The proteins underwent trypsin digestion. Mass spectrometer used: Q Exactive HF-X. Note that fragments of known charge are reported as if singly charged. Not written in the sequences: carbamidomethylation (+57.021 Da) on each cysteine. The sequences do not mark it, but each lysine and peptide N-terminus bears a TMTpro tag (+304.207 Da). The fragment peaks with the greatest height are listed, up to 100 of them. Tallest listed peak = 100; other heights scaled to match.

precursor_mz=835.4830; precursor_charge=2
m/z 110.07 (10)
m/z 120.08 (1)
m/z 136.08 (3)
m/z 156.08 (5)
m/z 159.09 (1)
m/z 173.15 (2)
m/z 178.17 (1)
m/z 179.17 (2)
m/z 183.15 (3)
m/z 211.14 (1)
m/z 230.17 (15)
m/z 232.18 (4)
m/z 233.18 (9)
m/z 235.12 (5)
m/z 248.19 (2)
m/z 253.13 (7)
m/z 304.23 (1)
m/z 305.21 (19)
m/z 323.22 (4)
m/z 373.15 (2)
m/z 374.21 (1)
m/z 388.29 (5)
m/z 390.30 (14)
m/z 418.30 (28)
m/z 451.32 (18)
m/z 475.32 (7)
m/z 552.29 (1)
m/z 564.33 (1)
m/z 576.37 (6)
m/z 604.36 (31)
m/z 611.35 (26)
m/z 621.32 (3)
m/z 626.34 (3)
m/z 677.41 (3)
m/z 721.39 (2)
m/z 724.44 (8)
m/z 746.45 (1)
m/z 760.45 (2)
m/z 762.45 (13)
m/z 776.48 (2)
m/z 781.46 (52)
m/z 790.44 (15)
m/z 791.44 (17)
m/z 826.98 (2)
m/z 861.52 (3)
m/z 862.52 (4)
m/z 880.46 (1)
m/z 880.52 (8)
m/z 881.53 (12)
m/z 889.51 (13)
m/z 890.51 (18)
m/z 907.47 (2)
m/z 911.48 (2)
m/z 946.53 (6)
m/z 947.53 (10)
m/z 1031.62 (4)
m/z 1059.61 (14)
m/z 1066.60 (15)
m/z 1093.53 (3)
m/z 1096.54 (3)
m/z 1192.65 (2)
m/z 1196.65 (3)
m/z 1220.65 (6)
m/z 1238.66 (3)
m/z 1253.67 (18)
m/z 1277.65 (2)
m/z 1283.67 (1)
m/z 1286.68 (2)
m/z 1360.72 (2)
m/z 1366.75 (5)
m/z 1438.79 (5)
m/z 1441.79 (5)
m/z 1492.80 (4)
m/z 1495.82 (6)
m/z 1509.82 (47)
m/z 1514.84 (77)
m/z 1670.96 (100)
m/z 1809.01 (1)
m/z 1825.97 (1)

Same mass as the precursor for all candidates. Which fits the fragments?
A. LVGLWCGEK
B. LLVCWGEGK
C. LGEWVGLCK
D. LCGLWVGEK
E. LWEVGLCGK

Candidate C.

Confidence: 99%
Matched peaks: 781.46 y4, 604.36 b3, 418.30 b1, 611.35 y2, 305.21 cleaved tag, 451.32 y1, 1066.60 y6, 790.44 b4, 1059.61 b7, 390.30 a1, 889.51 b5, 762.45 a4, 880.52 y5, 724.44 y3, 475.32 b2, 946.53 b6, 576.37 a3, 1031.62 a7, 861.52 a5, 373.15 internal-GEW, 159.09 W immonium